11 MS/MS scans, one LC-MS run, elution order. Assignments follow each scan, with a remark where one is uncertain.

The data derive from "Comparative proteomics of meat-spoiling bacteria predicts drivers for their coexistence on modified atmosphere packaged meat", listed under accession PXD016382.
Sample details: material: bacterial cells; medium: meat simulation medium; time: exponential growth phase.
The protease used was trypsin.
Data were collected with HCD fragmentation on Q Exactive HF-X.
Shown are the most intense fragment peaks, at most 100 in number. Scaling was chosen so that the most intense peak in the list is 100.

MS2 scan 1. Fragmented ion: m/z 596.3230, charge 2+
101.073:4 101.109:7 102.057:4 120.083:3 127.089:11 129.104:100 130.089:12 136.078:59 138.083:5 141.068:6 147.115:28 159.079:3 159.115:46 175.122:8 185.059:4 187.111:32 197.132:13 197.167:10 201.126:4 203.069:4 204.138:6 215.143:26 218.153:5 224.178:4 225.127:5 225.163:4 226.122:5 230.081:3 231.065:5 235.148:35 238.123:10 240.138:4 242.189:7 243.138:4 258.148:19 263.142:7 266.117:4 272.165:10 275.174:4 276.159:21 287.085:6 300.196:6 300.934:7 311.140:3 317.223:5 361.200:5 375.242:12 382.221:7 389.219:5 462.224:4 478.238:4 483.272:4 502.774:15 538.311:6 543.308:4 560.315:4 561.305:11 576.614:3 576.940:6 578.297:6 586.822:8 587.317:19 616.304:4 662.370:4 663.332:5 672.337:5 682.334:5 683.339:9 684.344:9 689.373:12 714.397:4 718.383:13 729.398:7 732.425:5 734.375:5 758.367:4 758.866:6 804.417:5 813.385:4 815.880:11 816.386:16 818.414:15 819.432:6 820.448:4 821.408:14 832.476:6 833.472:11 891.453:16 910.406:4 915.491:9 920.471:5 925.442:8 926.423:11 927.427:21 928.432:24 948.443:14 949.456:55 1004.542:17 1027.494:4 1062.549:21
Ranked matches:
1. KIMEQADSLR as its M+1 isotope, 0.85
2. something unlisted, 0.15
Elemental formula: C49H87N15O17S; Share of listed intensity explained: 19%; Observed mass: 1190.631 Da (M+1 peak)
Fragment matches: imm(Q) = 101.073 | a1 = 101.109 | imm(E) = 102.057 | y1 = 175.122 | b2-18 = 224.178 | b2-17 = 225.163 | b2 = 242.189 | y3 = 375.242 | y5 = 561.305 | precursor-18^2+ = 586.822 | precursor-17^2+ = 587.317 | y6-17 = 672.337 | b6-17 = 684.344 | y6 = 689.373 | y7 = 818.414 | y8 = 949.456 | y9 = 1062.549

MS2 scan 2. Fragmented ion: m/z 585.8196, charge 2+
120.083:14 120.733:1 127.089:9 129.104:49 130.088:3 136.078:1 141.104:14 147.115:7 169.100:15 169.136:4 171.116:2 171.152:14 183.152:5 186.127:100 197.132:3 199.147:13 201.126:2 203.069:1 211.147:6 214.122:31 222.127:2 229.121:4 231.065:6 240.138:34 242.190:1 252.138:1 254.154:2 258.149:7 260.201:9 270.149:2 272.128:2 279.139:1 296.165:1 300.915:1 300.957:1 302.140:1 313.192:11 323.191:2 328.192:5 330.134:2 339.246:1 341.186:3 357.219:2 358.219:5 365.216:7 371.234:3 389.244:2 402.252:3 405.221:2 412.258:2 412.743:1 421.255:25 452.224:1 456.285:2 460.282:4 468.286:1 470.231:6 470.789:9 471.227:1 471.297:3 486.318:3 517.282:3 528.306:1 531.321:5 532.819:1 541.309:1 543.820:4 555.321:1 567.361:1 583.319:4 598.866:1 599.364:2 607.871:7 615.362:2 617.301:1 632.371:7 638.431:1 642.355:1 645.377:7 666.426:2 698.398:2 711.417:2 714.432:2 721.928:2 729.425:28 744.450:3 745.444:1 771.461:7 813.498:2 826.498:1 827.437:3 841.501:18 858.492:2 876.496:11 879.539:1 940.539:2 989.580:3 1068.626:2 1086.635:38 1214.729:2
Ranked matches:
1. DDVPVKDINR, 0.90
Elemental formula: C49H83N15O18; Error: +17.6 ppm; Share of listed intensity explained: 12%; Observed mass: 1169.625 Da
Fragment matches: a2 = 203.069 | b2 = 231.065 | a3 = 302.140 | y5^2+ = 323.191 | b3 = 330.134 | y3 = 402.252 | y7-17^2+ = 412.743 | y7^2+ = 421.255 | y8^2+ = 470.789 | y4 = 517.282 | y9^2+ = 528.306 | y5 = 645.377 | y6 = 744.450 | y7 = 841.501

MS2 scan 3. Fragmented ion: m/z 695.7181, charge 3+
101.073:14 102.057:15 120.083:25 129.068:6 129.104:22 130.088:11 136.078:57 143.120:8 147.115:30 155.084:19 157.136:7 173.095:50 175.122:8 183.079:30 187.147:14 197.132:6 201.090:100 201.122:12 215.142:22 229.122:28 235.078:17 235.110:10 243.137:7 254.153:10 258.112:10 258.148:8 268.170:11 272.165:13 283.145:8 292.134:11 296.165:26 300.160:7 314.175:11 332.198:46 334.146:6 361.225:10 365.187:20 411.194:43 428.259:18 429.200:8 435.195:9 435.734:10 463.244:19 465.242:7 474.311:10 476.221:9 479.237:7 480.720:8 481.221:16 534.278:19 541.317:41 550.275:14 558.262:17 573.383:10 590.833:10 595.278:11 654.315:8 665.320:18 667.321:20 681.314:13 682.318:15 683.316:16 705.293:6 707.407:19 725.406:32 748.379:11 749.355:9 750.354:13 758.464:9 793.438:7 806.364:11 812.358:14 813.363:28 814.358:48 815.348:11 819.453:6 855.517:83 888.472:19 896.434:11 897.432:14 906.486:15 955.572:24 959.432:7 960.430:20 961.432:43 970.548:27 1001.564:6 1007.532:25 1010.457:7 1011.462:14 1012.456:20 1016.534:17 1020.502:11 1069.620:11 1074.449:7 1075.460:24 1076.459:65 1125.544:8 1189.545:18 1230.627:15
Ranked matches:
1. (cam)-RVDIPSYQVDPGQVISVR, 0.55
2. something unlisted, 0.45
Observed mass: 2084.132 Da
Fragment matches: imm(Q) = 101.073 | imm(Y) = 136.078 | y1 = 175.122 | PGQ internal = 283.145 | y3 = 361.225 | y8^2+ = 428.259 | b7-18^2+ = 435.734 | y4 = 474.311 | PSYQ internal = 476.221 | b4 = 541.317 | y5 = 573.383 | y11-17^2+ = 590.833 | b6 = 725.406 | b13-17^2+ = 748.379 | y7 = 758.464 | y8 = 855.517 | b7 = 888.472 | b16^2+ = 906.486 | y9 = 970.548 | b8 = 1016.534 | y10 = 1069.620 | b10 = 1230.627

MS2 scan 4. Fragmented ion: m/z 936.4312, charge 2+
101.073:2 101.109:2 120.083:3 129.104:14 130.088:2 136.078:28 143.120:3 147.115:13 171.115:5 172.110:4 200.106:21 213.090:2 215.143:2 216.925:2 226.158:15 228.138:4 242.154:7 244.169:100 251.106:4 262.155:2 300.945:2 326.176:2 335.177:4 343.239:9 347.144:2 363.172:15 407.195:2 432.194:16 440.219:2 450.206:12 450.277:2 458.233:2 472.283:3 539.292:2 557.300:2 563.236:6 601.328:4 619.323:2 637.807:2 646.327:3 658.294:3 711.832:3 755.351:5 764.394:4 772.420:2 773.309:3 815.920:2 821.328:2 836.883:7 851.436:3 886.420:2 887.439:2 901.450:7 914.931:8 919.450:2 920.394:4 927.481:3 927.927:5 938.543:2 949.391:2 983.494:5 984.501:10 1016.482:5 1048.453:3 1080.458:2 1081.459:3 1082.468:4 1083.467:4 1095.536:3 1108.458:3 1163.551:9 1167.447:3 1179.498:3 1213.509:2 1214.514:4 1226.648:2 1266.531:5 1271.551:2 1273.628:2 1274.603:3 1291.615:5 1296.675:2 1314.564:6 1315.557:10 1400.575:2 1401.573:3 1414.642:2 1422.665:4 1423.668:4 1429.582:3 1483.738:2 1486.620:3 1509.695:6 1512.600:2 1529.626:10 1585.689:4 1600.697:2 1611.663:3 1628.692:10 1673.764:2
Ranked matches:
1. (carb)-GVYSMQFDHYEEVPK, 0.85
2. something unlisted, 0.15
Elemental formula: C84H118N20O27S; Error: +15.1 ppm; Share of listed intensity explained: 67%; Observed mass: 1870.848 Da
Fragment matches: imm(Q) = 101.073 | imm(K) = 101.109 | imm(F) = 120.083 | y1-18 = 129.104 | y1-17 = 130.088 | imm(Y) = 136.078 | y1 = 147.115 | a2 = 172.110 | b2 = 200.106 | y2-18 = 226.158 | y2 = 244.169 | YS internal = 251.106 | EVP internal = 326.176 | a3 = 335.177 | y3 = 343.239 | SMQ internal = 347.144 | b3 = 363.172 | b4-18 = 432.194 | b4 = 450.206 | y4 = 472.283 | b5-18 = 563.236 | y5 = 601.328 | y11^2+ = 711.832 | y12^2+ = 755.351 | y6 = 764.394 | y13^2+ = 836.883 | y14^2+ = 886.420 | y7 = 901.450 | y8 = 1016.482 | b9 = 1108.458 | y9 = 1163.551 | y10 = 1291.615 | b11 = 1400.575 | b11 13C = 1401.573 | y11 = 1422.665 | y11 13C = 1423.668 | y12 = 1509.695 | b12-17 = 1512.600 | b12 = 1529.626 | a13 = 1600.697 | b13-17 = 1611.663 | b13 = 1628.692

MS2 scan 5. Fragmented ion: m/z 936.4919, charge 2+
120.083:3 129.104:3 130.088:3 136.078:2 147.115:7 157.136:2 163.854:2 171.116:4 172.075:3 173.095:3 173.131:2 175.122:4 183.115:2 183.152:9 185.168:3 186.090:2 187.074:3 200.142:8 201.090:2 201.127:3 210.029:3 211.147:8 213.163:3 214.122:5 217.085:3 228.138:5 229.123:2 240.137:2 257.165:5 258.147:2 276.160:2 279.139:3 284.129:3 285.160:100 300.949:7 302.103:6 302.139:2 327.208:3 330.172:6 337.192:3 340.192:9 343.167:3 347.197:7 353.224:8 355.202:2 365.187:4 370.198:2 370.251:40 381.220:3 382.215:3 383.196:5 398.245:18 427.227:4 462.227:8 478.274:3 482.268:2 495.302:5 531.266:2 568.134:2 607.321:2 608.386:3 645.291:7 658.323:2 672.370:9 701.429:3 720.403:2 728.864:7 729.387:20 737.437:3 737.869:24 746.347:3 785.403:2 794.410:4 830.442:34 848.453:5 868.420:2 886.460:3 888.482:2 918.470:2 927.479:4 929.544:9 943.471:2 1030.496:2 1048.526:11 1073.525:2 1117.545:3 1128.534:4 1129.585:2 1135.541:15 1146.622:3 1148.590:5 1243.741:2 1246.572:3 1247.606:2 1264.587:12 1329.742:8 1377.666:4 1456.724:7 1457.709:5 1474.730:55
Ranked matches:
1. IGNLPIESW(diox)TGPLDAEK, 0.90
Elemental formula: C83H130N20O29; Error: +20.3 ppm; Share of listed intensity explained: 75%; Observed mass: 1870.969 Da
Fragment matches: y1-18 = 129.104 | y1-17 = 130.088 | y1 = 147.115 | b2 = 171.116 | GN internal = 172.075 | AE-28 internal = 173.095 | LP-28 internal = 183.152 | DA internal = 187.074 | NL-28 internal = 200.142 | AE internal = 201.090 | LD-28 internal = 201.127 | LP internal = 211.147 | ES internal = 217.085 | NL internal = 228.138 | LD internal = 229.123 | a3 = 257.165 | y2-18 = 258.147 | y2 = 276.160 | b3 = 285.160 | y3-17 = 330.172 | PIE internal = 340.192 | y3 = 347.197 | a4 = 370.251 | b4-17 = 381.220 | GNLP internal = 382.215 | GPLD internal = 383.196 | b4 = 398.245 | PIES internal = 427.227 | y4 = 462.227 | b5-17 = 478.274 | b5 = 495.302 | b6 = 608.386 | y6 = 672.370 | b7-17 = 720.403 | y13-18^2+ = 728.864 | y7 = 729.387 | b7 = 737.437 | y13^2+ = 737.869 | PIESW(diox)T internal = 746.347 | y14-18^2+ = 785.403 | y14^2+ = 794.410 | y8 = 830.442 | precursor-18^2+ = 927.479 | y9-18 = 1030.496 | y10 = 1135.541 | y11-18 = 1246.572 | y11 = 1264.587 | y12 = 1377.666 | y13-18 = 1456.724 | y13-17 = 1457.709 | y13 = 1474.730

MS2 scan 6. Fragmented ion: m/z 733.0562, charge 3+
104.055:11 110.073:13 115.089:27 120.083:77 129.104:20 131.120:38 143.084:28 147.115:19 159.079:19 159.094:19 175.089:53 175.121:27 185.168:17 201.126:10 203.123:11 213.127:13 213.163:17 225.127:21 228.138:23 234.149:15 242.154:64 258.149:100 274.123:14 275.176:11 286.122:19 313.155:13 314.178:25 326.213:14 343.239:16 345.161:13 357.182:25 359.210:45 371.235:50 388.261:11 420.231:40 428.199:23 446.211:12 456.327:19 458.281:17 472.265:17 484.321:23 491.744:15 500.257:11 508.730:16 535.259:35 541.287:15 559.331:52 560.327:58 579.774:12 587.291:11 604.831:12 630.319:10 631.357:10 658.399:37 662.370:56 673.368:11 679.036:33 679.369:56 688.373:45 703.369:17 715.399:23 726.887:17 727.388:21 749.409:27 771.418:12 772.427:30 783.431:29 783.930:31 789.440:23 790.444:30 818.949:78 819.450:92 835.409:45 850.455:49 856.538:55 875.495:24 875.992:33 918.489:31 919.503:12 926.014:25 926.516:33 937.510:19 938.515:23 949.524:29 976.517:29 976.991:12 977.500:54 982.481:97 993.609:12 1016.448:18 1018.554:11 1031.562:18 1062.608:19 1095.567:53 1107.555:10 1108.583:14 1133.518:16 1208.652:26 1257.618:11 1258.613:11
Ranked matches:
1. KM(ox)DEQGIESVLVTSPYNLR as its M+2 isotope, 0.90
Elemental formula: C94H155N25O33S; Share of listed intensity explained: 9%; Observed mass: 2196.147 Da (M+2 peak)
Fragment matches: imm(M) = 104.055 | y1 = 175.121 | b9-18^2+ = 508.730 | y5 = 662.370 | y6 = 749.409 | y7 = 850.455 | y8 = 949.524 | b9-18 = 1016.448 | y9 = 1062.608

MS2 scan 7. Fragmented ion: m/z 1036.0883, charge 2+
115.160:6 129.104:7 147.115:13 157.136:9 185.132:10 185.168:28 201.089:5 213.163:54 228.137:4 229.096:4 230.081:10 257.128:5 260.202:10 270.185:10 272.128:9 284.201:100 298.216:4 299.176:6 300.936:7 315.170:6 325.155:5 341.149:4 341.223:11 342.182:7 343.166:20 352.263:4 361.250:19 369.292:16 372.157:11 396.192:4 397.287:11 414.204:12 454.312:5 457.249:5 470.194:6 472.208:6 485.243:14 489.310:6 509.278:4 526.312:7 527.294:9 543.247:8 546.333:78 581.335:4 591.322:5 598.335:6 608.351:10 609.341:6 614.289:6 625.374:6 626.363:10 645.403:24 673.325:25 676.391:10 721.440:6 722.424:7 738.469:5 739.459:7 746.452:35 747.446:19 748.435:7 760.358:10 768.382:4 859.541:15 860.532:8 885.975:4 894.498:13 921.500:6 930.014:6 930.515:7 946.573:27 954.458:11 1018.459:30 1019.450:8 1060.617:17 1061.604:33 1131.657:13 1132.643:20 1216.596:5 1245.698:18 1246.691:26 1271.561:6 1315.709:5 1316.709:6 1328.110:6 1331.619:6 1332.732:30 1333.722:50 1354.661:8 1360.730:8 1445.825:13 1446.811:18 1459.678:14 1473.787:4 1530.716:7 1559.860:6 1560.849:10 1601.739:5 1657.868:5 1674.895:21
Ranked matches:
1. LVALNN(deam)LSNANSLTVGQTLK, 0.35
2. LVALN(deam)NLSNANSLTVGQTLK, 0.30
3. LVALNNLSN(deam)ANSLTVGQTLK, 0.20
4. LVALNNLSNAN(deam)SLTVGQTLK, 0.10
Observed mass: 2070.162 Da
Fragment matches for the leading candidate: y1-18 = 129.104 | y1 = 147.115 | AL-28 internal = 157.136 | AL internal = 185.132 | a2 = 185.168 | b2 = 213.163 | LN internal = 228.137 | NN(deam) internal = 230.081 | y2 = 260.202 | b3 = 284.201 | ALN internal = 299.176 | LSN internal = 315.170 | LNN(deam) internal = 343.166 | y3 = 361.250 | a4 = 369.292 | b4 = 397.287 | ALNN(deam) internal = 414.204 | y4 = 489.310 | y5 = 546.333 | b6-18 = 608.351 | b6 = 626.363 | y6 = 645.403 | b7-18 = 721.440 | b7-17 = 722.424 | y7 = 746.452 | y8 = 859.541 | y17-17^2+ = 885.975 | y17^2+ = 894.498 | y18-17^2+ = 921.500 | y18^2+ = 930.014 | y18^2+ 13C = 930.515 | y9 = 946.573 | y10 = 1060.617 | y11 = 1131.657 | y12 = 1245.698 | y12 13C = 1246.691 | y13-17 = 1315.709 | y13-17 13C = 1316.709 | y13 = 1332.732 | y14 = 1445.825 | y15 = 1560.849 | y16-17 = 1657.868 | y16 = 1674.895

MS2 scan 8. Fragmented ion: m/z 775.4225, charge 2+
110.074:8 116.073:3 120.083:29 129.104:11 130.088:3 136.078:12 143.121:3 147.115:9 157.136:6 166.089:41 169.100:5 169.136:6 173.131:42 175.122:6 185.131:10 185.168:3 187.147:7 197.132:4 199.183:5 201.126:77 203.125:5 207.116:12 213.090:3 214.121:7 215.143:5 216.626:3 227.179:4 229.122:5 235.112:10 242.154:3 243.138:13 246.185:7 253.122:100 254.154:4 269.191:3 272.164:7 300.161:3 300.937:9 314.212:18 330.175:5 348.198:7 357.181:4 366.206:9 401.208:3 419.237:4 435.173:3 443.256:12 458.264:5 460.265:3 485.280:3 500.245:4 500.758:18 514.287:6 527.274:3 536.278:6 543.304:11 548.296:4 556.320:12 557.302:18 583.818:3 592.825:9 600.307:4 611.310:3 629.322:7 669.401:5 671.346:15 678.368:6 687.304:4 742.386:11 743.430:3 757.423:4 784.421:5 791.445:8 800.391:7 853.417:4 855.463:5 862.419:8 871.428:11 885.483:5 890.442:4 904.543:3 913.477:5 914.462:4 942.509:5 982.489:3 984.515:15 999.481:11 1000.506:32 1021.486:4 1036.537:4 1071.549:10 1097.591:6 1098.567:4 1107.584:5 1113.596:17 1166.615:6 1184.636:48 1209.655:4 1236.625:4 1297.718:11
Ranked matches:
1. SLLEADKQDLALSF, 0.99
Elemental formula: C69H112N16O24; Error: +17.4 ppm; Share of listed intensity explained: 63%; Observed mass: 1548.830 Da
Fragment matches: imm(F) = 120.083 | LA-28 internal = 157.136 | y1 = 166.089 | a2 = 173.131 | LA internal = 185.131 | LL-28 internal = 199.183 | b2 = 201.126 | LE-28 internal = 215.143 | LL internal = 227.179 | DL internal = 229.122 | y2-18 = 235.112 | LE internal = 243.138 | y2 = 253.122 | ALS-18 internal = 254.154 | ALS internal = 272.164 | DLA internal = 300.161 | b3 = 314.212 | y3-18 = 348.198 | QDL internal = 357.181 | y3 = 366.206 | y4-18 = 419.237 | b4 = 443.256 | KQDL internal = 485.280 | b9^2+ = 500.758 | b10-18^2+ = 548.296 | b10^2+ = 557.302 | b11-18^2+ = 583.818 | b11^2+ = 592.825 | b6-18 = 611.310 | b6 = 629.322 | b7 = 757.423 | b8 = 885.483 | b9-18 = 982.489 | b9 = 1000.506 | y9 = 1036.537 | y10 = 1107.584 | b10 = 1113.596 | b11-18 = 1166.615 | b11 = 1184.636 | y11 = 1236.625 | b12 = 1297.718

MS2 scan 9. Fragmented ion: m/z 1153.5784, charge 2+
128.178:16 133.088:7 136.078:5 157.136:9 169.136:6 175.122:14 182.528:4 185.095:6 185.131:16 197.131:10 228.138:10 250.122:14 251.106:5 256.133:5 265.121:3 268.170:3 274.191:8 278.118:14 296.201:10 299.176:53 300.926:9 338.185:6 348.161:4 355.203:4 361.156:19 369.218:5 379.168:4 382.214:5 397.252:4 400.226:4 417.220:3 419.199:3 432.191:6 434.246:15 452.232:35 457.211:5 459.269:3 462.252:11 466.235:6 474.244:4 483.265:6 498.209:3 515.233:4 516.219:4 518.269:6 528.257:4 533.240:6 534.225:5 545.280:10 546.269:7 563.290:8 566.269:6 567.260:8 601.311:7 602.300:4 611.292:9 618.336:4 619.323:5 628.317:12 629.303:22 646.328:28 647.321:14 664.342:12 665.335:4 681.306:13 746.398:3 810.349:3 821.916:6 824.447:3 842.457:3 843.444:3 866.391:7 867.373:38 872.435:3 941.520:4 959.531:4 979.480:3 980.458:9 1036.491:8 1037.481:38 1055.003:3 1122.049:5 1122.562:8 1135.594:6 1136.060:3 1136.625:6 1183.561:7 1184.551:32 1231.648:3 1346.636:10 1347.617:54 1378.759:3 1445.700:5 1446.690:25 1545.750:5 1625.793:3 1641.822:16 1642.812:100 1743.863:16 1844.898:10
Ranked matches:
1. ALNYTTPVVYFGIGENN(deam)NYR, 0.95
Elemental formula: C105H152N26O33; Error: +17.7 ppm; Share of listed intensity explained: 65%; Observed mass: 2305.142 Da
Fragment matches: imm(Y) = 136.078 | a2 = 157.136 | PV-28 internal = 169.136 | y1 = 175.122 | b2 = 185.131 | PV internal = 197.131 | LN internal = 228.138 | NY-28 internal = 250.122 | YT internal = 265.121 | NY internal = 278.118 | PVV internal = 296.201 | b3 = 299.176 | y2 = 338.185 | NYT-18 internal = 361.156 | NYT internal = 379.168 | TPVV internal = 397.252 | y3 = 452.232 | PVVY internal = 459.269 | b5-18 = 545.280 | b5-17 = 546.269 | b5 = 563.290 | y4 = 567.260 | b6-18 = 646.328 | b6 = 664.342 | y5 = 681.306 | y6 = 810.349 | y14^2+ = 821.916 | b8-18 = 842.457 | b8-17 = 843.444 | y7 = 867.373 | y15^2+ = 872.435 | b9-18 = 941.520 | b9 = 959.531 | y8 = 980.458 | y9 = 1037.481 | y10 = 1184.551 | y11 = 1347.617 | y12 = 1446.690 | y13 = 1545.750 | y14-17 = 1625.793 | y14 = 1642.812 | y15 = 1743.863 | y16 = 1844.898

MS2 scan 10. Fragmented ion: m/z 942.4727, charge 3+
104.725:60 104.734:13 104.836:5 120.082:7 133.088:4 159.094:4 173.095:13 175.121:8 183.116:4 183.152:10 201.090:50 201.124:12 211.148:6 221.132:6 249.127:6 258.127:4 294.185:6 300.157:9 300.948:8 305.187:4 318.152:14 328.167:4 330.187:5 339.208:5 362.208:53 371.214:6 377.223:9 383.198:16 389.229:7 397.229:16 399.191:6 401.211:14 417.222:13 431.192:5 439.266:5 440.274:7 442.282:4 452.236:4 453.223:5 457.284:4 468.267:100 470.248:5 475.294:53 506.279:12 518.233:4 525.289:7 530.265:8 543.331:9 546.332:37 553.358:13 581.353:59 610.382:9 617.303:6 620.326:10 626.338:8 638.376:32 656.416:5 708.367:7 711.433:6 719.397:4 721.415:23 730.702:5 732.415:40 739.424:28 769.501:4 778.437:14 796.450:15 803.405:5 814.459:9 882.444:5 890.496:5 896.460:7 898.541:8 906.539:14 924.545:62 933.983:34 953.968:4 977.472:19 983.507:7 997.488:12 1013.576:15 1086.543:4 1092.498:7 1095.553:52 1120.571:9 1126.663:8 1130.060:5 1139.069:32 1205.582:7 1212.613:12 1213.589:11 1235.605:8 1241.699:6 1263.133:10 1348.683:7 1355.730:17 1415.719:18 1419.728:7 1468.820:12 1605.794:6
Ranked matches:
1. AEVTFSPVSDSVWALDHTYVNPAYR as its M+1 isotope, 0.99
Elemental formula: C129H186N32O40; Share of listed intensity explained: 26%; Observed mass: 2824.396 Da (M+1 peak)
Fragment matches: imm(F) = 120.082 | imm(W) = 159.094 | a2 = 173.095 | y1 = 175.121 | b2 = 201.090 | b3 = 300.157 | WAL internal = 371.214 | b4-18 = 383.198 | PVSD internal = 399.191 | b4 = 401.211 | y4 = 506.279 | b5-18 = 530.265 | b6-18 = 617.303 | y5 = 620.326 | y6 = 719.397 | y13^2+ = 803.405 | y15^2+ = 896.460 | y16^2+ = 953.968 | y8 = 983.507 | y17^2+ = 997.488 | y19-18^2+ = 1086.543 | y19^2+ = 1095.553 | y9 = 1120.571 | y20-18^2+ = 1130.060 | y20^2+ = 1139.069 | y21^2+ = 1212.613 | y10 = 1235.605 | y22^2+ = 1263.133 | y11 = 1348.683 | y12 = 1419.728 | y13 = 1605.794

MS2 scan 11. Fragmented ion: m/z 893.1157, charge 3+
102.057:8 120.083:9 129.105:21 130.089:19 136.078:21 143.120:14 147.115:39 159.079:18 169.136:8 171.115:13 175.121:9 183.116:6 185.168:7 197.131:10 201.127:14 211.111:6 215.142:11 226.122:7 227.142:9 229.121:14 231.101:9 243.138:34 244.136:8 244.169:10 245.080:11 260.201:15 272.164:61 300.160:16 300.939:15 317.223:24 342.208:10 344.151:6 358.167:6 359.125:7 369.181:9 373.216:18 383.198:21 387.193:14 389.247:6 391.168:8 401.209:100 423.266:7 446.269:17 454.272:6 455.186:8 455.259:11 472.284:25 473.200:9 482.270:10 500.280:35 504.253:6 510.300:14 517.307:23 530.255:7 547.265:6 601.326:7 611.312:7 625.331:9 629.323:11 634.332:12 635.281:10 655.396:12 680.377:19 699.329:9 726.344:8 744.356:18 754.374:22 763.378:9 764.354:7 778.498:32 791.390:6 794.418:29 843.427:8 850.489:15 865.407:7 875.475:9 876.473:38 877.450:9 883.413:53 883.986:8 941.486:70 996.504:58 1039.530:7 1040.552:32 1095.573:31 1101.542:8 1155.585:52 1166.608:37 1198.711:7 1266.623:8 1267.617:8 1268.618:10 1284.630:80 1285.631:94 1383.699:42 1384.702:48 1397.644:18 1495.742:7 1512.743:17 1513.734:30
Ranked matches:
1. DKYQVELYNDEIAVLEEDSYIK as its M+1 isotope, 0.99
Elemental formula: C120H182N26O43; Share of listed intensity explained: 25%; Observed mass: 2676.325 Da (M+1 peak)
Fragment matches: imm(E) = 102.057 | y1-18 = 129.105 | y1-17 = 130.089 | imm(Y) = 136.078 | y1 = 147.115 | b2-18 = 226.122 | b2 = 244.136 | y2 = 260.201 | VEL internal = 342.208 | DEI internal = 358.167 | NDE internal = 359.125 | y6-17^2+ = 369.181 | y3 = 423.266 | y4 = 510.300 | y5 = 625.331 | b5 = 634.332 | b11^2+ = 699.329 | y6 = 754.374 | b6 = 763.378 | b13^2+ = 791.390 | y7-18 = 865.407 | y7 = 883.413 | y8 = 996.504 | b8 = 1039.530 | y9 = 1095.573 | y10 = 1166.608 | b11 = 1397.644